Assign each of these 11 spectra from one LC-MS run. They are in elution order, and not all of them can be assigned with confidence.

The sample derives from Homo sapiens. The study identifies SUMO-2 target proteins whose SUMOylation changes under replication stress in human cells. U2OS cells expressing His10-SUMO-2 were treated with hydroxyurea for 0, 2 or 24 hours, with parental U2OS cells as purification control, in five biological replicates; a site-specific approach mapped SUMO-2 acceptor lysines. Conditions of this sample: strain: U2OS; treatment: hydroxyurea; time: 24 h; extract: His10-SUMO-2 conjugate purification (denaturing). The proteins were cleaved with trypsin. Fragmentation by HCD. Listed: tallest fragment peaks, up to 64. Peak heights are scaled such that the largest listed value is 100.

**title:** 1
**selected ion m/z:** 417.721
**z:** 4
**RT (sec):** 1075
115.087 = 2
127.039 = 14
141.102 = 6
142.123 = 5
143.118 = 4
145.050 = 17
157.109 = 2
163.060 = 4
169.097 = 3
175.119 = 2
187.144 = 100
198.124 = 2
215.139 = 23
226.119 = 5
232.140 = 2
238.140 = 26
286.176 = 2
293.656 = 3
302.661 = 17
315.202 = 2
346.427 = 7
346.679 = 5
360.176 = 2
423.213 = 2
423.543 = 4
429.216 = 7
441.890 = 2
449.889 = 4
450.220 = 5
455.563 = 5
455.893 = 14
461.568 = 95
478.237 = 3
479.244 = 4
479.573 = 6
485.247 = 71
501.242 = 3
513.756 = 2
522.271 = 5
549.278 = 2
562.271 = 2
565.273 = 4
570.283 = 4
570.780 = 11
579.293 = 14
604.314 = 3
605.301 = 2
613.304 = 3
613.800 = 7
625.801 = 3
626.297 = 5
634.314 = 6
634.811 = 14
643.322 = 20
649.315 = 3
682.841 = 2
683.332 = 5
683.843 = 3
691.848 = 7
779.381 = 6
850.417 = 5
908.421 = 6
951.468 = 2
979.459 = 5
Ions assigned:
175.12 → y1
232.14 → y2
238.14 → y4 2+
604.31 → y5
302.66 → y5 2+
360.18 → y6 2+
522.27 → y9 2+
579.29 → y10 2+
643.32 → y11 2+
429.22 → y11 3+
691.85 → y12 2+
461.57 → y12 3+
346.43 → y12 4+
485.25 → y13 3+
215.14 → b2
286.18 → b3
157.11 → y1-H2O
293.66 → y5-H2O 2+
478.24 → y8-NH3 2+
513.76 → y9-NH3 2+
570.28 → y10-H2O 2+
570.78 → y10-NH3 2+
634.31 → y11-H2O 2+
634.81 → y11-NH3 2+
682.84 → y12-H2O 2+
683.33 → y12-NH3 2+
187.14 → a2
141.10 → int AP-CO
169.10 → int AP
198.12 → int PQ-CO
226.12 → int PQ
346.68 → y12 4+ 13C
Proposed peptide: TIAPQNAPRDESRGR
Certainty: 99%
Modified residues: none | Organism: Homo sapiens

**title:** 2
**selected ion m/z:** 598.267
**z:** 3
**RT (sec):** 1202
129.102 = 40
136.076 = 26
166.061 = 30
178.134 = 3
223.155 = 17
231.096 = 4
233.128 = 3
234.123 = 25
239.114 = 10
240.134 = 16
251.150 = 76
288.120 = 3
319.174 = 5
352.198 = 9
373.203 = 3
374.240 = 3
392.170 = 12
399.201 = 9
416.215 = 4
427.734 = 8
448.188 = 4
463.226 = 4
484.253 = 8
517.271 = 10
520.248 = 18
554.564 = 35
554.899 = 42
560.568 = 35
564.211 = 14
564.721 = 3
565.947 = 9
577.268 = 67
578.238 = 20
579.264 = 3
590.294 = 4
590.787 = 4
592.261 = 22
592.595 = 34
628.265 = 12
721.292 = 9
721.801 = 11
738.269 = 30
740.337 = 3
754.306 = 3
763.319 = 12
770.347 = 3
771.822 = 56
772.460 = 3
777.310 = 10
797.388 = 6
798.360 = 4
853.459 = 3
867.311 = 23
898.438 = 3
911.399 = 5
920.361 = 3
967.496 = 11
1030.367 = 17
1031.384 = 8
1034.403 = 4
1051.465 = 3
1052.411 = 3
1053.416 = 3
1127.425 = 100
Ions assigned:
392.17 → y3
578.24 → y5
738.27 → y6
867.31 → y7
1030.37 → y8
1127.43 → y9
564.21 → y9 2+
628.27 → y10 2+
721.29 → y12 2+
771.82 → y13 2+
560.57 → y14 3+
251.15 → b2
352.20 → b3
763.32 → y13-NH3 2+
520.25 → b5-H2O
373.20 → b7-H2O 2+
223.16 → a2
592.26 → precursor-H2O 3+
592.60 → precursor-NH3 3+
239.11 → int HT
288.12 → int TGE
416.22 → int TGEK
136.08 → imm(Y)
721.80 → y12 2+ 13C
Proposed peptide: IHTGEKPYEC[Carbamidomethyl]GEC[Carbamidomethyl]GR
Certainty: 85%
Modified residues: carbamidomethylation on C10 and carbamidomethylation on C13

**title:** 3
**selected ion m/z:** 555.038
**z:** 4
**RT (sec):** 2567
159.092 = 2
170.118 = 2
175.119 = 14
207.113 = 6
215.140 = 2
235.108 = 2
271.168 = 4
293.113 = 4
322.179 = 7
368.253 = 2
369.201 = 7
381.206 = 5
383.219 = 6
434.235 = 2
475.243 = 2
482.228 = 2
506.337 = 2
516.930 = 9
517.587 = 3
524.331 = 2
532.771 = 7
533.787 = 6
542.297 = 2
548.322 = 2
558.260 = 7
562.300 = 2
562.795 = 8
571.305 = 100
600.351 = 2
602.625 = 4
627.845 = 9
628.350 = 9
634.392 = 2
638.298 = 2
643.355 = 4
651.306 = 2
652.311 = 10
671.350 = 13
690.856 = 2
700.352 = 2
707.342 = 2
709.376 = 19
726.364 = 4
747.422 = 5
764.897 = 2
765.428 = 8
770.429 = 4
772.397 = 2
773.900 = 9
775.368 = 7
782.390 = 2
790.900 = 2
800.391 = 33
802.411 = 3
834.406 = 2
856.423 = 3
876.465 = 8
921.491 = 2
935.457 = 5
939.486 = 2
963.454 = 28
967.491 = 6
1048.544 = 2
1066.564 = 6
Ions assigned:
175.12 → y1
475.24 → y3
638.30 → y4
775.37 → y5
571.31 → y8 2+
381.21 → y8 3+
627.85 → y9 2+
709.38 → y10 2+
773.90 → y11 2+
558.26 → b5
671.35 → b6
800.39 → b7
963.45 → b8
482.23 → b8 2+
562.80 → y8-NH3 2+
764.90 → y11-H2O 2+
782.39 → b7-H2O
643.36 → a6
772.40 → a7
935.46 → a8
293.11 → int EY
628.35 → y9 2+ 13C
Proposed peptide: TNREGLEYIPLRHYYHR
Certainty: 99%
Modified residues: none | Organism: Homo sapiens

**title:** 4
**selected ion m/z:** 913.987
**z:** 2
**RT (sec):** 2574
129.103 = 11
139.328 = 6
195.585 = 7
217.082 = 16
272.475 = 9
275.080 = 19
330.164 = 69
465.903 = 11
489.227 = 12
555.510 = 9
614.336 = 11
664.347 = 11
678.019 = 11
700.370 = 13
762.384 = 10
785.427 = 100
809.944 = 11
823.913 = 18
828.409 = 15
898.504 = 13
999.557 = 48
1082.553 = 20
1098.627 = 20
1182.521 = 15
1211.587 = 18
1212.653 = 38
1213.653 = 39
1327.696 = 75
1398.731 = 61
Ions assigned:
785.43 → y7
898.50 → y8
999.56 → y9
1098.63 → y10
1212.65 → y11
1327.70 → y12
664.35 → y12 2+
1398.73 → y13
217.08 → b2
330.16 → b3
828.41 → b8
129.10 → y1-H2O
1213.65 → y11 13C
Proposed peptide: SELVAN[Deamidated]NVTLPAGEQRK
Certainty: 55%
Other contenders: SELVANN[Deamidated]VTLPAGEQRK [45%]
Organism: Homo sapiens

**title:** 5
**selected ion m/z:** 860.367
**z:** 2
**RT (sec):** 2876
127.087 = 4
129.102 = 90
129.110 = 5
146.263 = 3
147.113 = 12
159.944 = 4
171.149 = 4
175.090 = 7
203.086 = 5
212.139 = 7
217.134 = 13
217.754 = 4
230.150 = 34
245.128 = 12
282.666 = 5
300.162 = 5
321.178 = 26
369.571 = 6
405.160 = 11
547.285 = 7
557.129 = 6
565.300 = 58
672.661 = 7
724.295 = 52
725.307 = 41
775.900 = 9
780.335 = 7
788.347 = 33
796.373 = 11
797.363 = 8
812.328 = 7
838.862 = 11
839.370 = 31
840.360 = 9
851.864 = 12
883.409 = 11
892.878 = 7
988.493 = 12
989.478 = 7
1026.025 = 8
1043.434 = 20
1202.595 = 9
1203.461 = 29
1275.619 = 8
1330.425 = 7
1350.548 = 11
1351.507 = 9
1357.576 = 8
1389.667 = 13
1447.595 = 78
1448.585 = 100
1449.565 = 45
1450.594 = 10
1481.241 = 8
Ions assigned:
147.11 → y1
321.18 → y3
565.30 → y5
796.37 → y7
883.41 → y8
1043.43 → y9
1203.46 → y10
1350.55 → y11
1447.60 → y12
724.30 → y12 2+
788.35 → y13 2+
129.10 → y1-H2O
547.29 → y5-H2O
851.86 → precursor-NH3 2+
405.16 → int PFC[Carbamidomethyl]
Proposed peptide: [Carbamyl]-TKPFC[Carbamidomethyl]C[Carbamidomethyl]SAC[Carbamidomethyl]PFSSK
Certainty: 99%
Modified residues: carbamylation on the N-terminus, carbamidomethylation on C5, carbamidomethylation on C6 and carbamidomethylation on C9 | Organism: Homo sapiens

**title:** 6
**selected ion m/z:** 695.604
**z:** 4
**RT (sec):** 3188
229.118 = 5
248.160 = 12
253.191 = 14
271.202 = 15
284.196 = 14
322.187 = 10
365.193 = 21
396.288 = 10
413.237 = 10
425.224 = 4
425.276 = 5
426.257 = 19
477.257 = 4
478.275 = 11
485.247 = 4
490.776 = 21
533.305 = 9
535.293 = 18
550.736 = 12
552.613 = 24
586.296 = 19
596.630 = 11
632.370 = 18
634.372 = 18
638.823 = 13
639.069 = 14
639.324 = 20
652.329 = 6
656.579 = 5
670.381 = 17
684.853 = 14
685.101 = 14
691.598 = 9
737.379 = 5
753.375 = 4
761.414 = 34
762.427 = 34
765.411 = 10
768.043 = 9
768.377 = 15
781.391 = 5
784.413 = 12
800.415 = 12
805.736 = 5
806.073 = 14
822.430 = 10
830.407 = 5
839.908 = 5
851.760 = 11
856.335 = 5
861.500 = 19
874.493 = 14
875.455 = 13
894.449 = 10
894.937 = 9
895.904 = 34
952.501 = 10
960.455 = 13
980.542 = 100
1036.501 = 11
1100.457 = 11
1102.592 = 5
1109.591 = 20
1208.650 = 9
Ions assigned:
248.16 → y2
533.31 → y4
632.37 → y5
761.41 → y6
874.49 → y7
1102.59 → y9
895.90 → y15 2+
768.04 → y20 3+
805.74 → y21 3+
638.82 → y22 4+
656.58 → y23 4+
365.19 → b3
478.28 → b4
535.29 → b5
634.37 → b6
762.43 → b7
861.50 → b8
830.41 → b15-H2O 2+
322.19 → int AHL
639.07 → y22 4+ 13C
639.32 → y22 4+ 13C2
768.38 → y20 3+ 13C
Proposed peptide: [Carbamyl]-LAHLGVQVKGEDEEENNLEVRETK
Certainty: 99%
Modified residues: carbamylation on the N-terminus | Organism: Homo sapiens

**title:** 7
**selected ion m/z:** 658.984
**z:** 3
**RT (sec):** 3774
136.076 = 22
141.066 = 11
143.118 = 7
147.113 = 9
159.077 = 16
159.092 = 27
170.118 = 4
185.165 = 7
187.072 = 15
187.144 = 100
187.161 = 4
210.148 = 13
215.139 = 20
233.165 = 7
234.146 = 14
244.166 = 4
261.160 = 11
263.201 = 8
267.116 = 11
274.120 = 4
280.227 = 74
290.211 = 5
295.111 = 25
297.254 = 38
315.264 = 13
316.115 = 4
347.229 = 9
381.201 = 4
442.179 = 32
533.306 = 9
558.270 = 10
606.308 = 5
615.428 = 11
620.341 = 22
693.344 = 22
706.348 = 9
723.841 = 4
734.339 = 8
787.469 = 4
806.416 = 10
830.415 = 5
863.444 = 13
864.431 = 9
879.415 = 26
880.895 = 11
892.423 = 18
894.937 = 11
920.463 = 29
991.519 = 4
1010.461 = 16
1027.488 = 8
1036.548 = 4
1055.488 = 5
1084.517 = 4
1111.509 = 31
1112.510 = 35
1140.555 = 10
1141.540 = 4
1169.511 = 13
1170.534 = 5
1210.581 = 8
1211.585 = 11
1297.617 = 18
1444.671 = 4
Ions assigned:
147.11 → y1
234.15 → y2
347.23 → y3
533.31 → y4
620.34 → y5
806.42 → y6
863.44 → y7
920.46 → y8
1140.56 → y10
830.42 → y14 2+
894.94 → y15 2+
187.07 → b2
316.12 → b3
734.34 → b6
892.42 → b8
1055.49 → b9
1112.51 → b10
1169.51 → b11
159.08 → a2
706.35 → a6
1027.49 → a9
136.08 → imm(Y)
159.09 → imm(W)
Proposed peptide: GEEYRVTGYGGWSWISK
Certainty: 99%
Modified residues: none | Organism: Homo sapiens

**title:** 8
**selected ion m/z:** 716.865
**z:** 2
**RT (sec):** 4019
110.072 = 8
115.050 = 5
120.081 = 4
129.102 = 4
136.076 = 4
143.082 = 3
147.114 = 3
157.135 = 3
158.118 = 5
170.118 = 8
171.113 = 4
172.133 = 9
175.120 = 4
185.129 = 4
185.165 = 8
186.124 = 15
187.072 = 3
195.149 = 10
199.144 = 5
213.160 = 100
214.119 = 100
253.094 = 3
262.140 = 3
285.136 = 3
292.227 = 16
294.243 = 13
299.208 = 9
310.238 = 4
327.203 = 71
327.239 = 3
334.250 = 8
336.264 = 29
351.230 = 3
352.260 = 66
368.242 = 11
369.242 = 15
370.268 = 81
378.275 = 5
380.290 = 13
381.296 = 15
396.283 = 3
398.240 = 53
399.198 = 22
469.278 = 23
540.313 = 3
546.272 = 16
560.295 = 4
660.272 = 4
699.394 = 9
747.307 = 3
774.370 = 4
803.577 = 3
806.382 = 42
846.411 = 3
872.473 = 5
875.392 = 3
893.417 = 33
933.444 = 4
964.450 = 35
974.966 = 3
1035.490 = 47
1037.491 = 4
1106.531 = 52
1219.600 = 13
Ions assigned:
147.11 → y1
262.14 → y2
399.20 → y3
546.27 → y4
806.38 → y6
893.42 → y7
964.45 → y8
1035.49 → y9
1106.53 → y10
1219.60 → y11
115.05 → b1
214.12 → b2
327.20 → b3
398.24 → b4
469.28 → b5
540.31 → b6
129.10 → y1-H2O
186.12 → a2
299.21 → a3
143.08 → int AA
157.14 → int LA-CO
185.13 → int LA
185.17 → int VL-CO
213.16 → int VL
253.09 → int HD
285.14 → int FH
110.07 → imm(H)
120.08 → imm(F)
136.08 → imm(Y)
Proposed peptide: [Carbamyl]-AVLAAASPYFHDK
Certainty: 99%
Modified residues: carbamylation on the N-terminus | Organism: Homo sapiens

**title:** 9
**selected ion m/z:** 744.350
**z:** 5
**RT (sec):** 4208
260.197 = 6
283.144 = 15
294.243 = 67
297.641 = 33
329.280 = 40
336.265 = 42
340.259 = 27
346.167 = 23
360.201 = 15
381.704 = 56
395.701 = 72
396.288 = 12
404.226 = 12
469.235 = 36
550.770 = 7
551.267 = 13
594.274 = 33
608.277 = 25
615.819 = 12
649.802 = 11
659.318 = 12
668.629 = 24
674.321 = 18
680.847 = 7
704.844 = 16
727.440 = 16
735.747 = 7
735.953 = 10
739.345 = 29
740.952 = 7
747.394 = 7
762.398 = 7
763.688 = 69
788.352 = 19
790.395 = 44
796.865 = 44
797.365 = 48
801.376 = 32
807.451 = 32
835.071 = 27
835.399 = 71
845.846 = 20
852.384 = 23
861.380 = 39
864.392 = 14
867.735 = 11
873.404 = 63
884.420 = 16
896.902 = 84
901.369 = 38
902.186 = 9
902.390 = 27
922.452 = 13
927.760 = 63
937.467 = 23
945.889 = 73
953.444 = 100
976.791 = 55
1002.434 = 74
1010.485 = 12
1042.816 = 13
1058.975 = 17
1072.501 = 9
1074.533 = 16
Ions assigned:
260.20 → y2
615.82 → y10 2+
763.69 → y19 3+
801.38 → y20 3+
835.07 → y21 3+
873.40 → y22 3+
927.76 → y23 3+
976.79 → y24 3+
594.27 → b5
297.64 → b5 2+
346.17 → b6 2+
790.40 → b7
395.70 → b7 2+
937.47 → b8
469.24 → b8 2+
550.77 → b9 2+
608.28 → b10 2+
649.80 → b11-H2O 2+
864.39 → b15-NH3 2+
762.40 → a7
740.95 → precursor-NH3 5+
835.40 → y21 3+ 13C
Proposed peptide: [Carbamyl]-AAHRDPVFYDTLGEEAREEEEGIREEEEQLK
Certainty: 90%
Modified residues: carbamylation on the N-terminus | Organism: Homo sapiens

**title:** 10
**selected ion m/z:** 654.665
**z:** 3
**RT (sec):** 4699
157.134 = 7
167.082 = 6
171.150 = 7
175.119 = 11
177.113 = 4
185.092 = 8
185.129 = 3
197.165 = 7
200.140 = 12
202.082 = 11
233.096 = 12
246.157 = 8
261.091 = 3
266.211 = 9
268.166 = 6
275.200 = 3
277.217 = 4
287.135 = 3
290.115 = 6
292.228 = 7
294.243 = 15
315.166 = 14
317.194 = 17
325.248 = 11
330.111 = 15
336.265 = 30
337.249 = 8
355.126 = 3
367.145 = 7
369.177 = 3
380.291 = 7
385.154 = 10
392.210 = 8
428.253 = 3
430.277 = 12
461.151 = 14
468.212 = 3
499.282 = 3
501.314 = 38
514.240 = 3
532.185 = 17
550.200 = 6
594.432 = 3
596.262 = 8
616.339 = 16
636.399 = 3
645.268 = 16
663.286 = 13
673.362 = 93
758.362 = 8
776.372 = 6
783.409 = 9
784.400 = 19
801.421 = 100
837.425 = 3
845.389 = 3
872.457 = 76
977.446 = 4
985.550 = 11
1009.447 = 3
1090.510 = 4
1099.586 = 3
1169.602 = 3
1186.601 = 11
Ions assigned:
175.12 → y1
246.16 → y2
317.19 → y3
430.28 → y4
501.31 → y5
616.34 → y6
673.36 → y7
801.42 → y8
872.46 → y9
985.55 → y10
1099.59 → y11
261.09 → b2
550.20 → b5
663.29 → b6
776.37 → b7
977.45 → b9
783.41 → y8-H2O
784.40 → y8-NH3
392.21 → y8-H2O 2+
1169.60 → y12-NH3
330.11 → b3-H2O
461.15 → b4-H2O
532.19 → b5-H2O
645.27 → b6-H2O
758.36 → b7-H2O
845.39 → b8-H2O
233.10 → a2
157.13 → int AL-CO
185.13 → int AL
202.08 → int SN
290.12 → int SMA
315.17 → int LSN
428.25 → int LLSN
Proposed peptide: EMSMALLSNLAQGDALAAR
Certainty: 99%
Modified residues: none | Organism: Homo sapiens

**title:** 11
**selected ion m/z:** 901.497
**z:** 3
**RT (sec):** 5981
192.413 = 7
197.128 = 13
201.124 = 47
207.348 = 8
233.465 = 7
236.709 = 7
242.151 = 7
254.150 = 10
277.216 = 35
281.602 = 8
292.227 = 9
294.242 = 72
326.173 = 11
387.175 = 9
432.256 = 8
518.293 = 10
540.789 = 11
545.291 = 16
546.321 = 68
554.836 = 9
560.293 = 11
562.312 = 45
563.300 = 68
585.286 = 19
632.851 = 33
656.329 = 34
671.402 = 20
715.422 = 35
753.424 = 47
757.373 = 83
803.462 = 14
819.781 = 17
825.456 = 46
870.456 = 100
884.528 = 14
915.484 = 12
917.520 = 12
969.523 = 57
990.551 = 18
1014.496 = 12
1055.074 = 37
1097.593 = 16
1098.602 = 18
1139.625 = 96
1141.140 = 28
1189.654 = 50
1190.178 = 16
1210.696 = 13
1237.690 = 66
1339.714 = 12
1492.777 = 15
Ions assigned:
585.29 → y4
656.33 → y5
757.37 → y6
870.46 → y7
969.52 → y8
1097.59 → y9
1339.71 → y11
1139.63 → y19 2+
1237.69 → y21 2+
825.46 → y21 3+
326.17 → b3
1492.78 → b13
540.79 → y9-NH3 2+
201.12 → a2
254.15 → int PVG
1098.60 → y9 13C
Proposed peptide: DLPVGLEELRQLELQVLTAHSWR
Certainty: 99%
Modified residues: none